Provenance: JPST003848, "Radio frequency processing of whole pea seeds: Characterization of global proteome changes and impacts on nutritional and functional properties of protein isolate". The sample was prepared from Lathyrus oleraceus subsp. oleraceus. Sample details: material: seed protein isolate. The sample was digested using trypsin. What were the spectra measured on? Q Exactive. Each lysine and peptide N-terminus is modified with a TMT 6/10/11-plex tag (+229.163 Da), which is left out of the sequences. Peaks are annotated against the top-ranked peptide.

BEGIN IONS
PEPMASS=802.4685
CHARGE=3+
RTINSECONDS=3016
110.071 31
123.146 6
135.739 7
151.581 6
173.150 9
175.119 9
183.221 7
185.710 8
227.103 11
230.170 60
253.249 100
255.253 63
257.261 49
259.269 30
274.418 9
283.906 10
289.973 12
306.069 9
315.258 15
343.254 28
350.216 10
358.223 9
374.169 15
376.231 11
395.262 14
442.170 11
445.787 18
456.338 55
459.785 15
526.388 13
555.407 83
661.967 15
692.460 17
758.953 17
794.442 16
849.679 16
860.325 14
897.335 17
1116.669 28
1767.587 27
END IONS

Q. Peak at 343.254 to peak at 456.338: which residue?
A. Spacing 113.084 -> leucine or isoleucine (L/I), residue mass 113.084.

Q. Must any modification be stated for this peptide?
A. No modification to report.

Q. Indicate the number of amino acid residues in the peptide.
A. Residue count: 17.

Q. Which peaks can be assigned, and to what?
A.
175.119	y1
1116.669	y8
343.254	b1
456.338	b2
555.407	b3
692.460	b4
395.262	b5++
459.785	b6++
315.258	a1
350.216	internal-IVH
374.169	internal-PEF
110.071	immonium H
230.170	whole tag

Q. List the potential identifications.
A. IIVHPEFHSPVKPSGFR (confident, 99%)